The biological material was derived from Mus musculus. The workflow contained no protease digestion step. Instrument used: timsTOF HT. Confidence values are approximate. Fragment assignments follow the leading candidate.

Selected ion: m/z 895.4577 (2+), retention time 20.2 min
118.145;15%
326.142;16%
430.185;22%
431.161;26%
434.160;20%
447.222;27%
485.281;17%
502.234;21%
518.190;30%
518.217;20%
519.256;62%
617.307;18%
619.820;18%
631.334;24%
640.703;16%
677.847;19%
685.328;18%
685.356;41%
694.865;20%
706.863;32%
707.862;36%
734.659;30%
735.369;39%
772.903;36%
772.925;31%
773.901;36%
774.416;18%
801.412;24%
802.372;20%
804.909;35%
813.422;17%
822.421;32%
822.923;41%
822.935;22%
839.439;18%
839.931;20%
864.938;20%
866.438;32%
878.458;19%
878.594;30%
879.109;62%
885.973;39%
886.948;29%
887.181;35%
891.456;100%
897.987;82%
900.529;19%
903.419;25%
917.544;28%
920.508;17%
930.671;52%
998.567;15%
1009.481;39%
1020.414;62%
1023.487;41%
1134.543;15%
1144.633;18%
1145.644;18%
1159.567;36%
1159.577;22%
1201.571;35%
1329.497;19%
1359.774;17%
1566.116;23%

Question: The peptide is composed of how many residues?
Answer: The peptide is 18 residues long.

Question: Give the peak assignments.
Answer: 430.185 is y4-NH3, 431.161 is b4, 447.222 is y4, 518.190 is b5, 631.334 is y6, 706.863 is b15-H2O(2+), 772.903 is b16(2+), 774.416 is y16(2+), 802.372 is b8, 813.422 is b17-H2O(2+), 822.421 is b17(2+), 822.923 is b17(2+) 13C, 886.948 is p-NH3(2+), 903.419 is b9, 1144.633 is y12, 1145.644 is y12 13C, 1159.577 is b12, 1359.774 is y14

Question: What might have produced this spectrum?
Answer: [Acetyl]-AEMGSKGVTAGKIASNVQ
Estimated probability: 99%
Lower-ranked matches: nothing close

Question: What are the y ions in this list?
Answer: y4, y6, y12, y14 and y16.

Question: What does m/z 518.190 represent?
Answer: The ion b5 gives the peak at m/z 518.190; it corresponds to the first 5 residues (AEMGS), charge 1+.